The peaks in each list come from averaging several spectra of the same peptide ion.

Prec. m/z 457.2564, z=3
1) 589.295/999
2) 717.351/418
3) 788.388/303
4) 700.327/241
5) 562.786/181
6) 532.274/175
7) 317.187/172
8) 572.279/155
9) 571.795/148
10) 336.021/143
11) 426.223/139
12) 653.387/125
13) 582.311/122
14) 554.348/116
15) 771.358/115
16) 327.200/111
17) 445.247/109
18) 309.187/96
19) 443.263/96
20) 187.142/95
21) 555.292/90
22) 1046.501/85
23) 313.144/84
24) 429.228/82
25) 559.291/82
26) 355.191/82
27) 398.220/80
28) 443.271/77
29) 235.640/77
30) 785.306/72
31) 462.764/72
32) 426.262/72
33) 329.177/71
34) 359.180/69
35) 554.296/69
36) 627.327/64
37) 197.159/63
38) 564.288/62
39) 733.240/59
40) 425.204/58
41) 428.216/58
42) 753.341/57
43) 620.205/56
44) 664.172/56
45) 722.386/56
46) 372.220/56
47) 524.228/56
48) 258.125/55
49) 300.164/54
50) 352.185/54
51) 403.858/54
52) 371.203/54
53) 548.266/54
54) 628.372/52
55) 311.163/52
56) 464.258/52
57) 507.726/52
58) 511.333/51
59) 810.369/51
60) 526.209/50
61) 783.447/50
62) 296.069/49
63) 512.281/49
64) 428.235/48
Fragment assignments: y6 at 589.30, y7 at 717.35, y8 at 788.39, y7-NH3 at 700.33, y5 at 532.27, y3 at 317.19, y12++ at 571.80, int PGSLA at 426.22, b7 at 653.39, y8-NH3 at 771.36, b7++ at 327.20, y4 at 445.25, int PGSL at 355.19, int GSLA at 329.18, y7++ at 359.18, y13-NH3++ at 627.33, y4-NH3 at 428.22, y5-NH3++ at 258.13, y3-NH3 at 300.16
ID: VKPGSLAQGSQAAR
Certainty: 99%
Other possibilities: n/a
Chemical formula: C57H100N20O19 | Theoretical neutral mass: 1368.7474 Da | Explained intensity: 52% | Order not fixed by the main ion series: V1-K2, P3-L6, A12-R14

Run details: Species sampled: Zea mays. Method used for fragmentation: CID.